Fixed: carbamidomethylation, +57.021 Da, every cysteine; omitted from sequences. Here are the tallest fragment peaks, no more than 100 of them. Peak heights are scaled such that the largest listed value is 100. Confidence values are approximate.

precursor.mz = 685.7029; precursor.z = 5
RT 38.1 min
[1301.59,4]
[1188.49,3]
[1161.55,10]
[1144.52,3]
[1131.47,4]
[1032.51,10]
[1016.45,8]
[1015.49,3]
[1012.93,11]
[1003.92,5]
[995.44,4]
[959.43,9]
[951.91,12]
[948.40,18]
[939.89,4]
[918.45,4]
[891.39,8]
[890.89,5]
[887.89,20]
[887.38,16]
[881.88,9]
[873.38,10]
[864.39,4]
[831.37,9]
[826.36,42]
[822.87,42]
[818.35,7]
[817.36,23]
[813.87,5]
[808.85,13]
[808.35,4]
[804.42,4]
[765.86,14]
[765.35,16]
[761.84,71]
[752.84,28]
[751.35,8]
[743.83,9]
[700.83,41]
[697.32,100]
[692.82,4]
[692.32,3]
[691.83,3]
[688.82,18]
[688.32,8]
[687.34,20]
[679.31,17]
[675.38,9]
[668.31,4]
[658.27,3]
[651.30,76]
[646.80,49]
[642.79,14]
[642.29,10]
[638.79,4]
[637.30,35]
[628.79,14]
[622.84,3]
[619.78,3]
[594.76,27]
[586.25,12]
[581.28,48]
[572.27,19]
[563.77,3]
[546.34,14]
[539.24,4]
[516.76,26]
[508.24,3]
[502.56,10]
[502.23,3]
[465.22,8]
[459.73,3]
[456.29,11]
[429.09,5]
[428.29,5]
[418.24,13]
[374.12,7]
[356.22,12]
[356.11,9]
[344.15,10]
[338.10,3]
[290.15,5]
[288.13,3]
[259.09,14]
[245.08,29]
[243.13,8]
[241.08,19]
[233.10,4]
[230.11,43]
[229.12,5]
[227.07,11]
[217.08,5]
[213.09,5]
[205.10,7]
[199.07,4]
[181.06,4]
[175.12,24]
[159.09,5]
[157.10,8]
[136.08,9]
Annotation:
y1 175.12
y2 290.15
y3 418.24
y4 546.34
y5 675.38
y6 804.42
y7^2 459.73
y8 1032.51
y8^2 516.76
y9 1161.55
y9^2 581.28
y10^2 646.80
y11^2 697.32
y11^3 465.22
y12^2 761.84
y13^2 826.36
y14^2 890.89
y15^2 948.40
y16^2 1012.93
b2 288.13
b5 668.31
b6 831.37
b7 959.43
b8 1016.45
b9 1131.47
b10 1188.49
b10^2 594.76
b11 1301.59
b11^2 651.30
b12^2 700.83
b13^2 765.35
b14^2 822.87
b15^2 887.38
b16^2 951.91
y8-17 1015.49
y8-17^2 508.24
y9-17 1144.52
y9-18^2 572.27
y11-18^2 688.32
y11-17^2 688.82
y12-18^2 752.84
y13-18^2 817.36
y14-18^2 881.88
y15-17^2 939.89
y16-18^2 1003.92
b10-17^2 586.25
b11-18^2 642.29
b11-17^2 642.79
b12-18^2 691.83
b12-17^2 692.32
b14-18^2 813.87
int TM-28 205.10
int ED-28 217.08
int ED-18 227.07
int VE 229.12
int TM 233.10
int EE-18 241.08
int ED 245.08
int EE 259.09
int VED 344.15
int EDE-18 356.11
int EDE 374.12
Y immonium 136.08
W immonium 159.09
b12-17^2 iso1 692.82
b15^2 iso1 887.89
y14^2 iso1 891.39
Sequences that fit: {"WTHDKYQGDGIVEDEEETMENNEEKKDR": "99%"}
Elemental formula: C142H214N40O57S; Calculated mass: 3423.4797 Da; Precursor mass error: -0.5 ppm; Bond coverage: 24 of 27; Source protein: Bcl-2-associated transcription factor 1 (BCLAF1, Q9NYF8); Position in protein: 887-914; Precursor neutral mass: 3423.478 Da; Stretches of unproven order: W1-T2, H3-K5

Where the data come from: Taxonomy: Homo sapiens. Enzyme: trypsin. Ion dissociation was performed by HCD.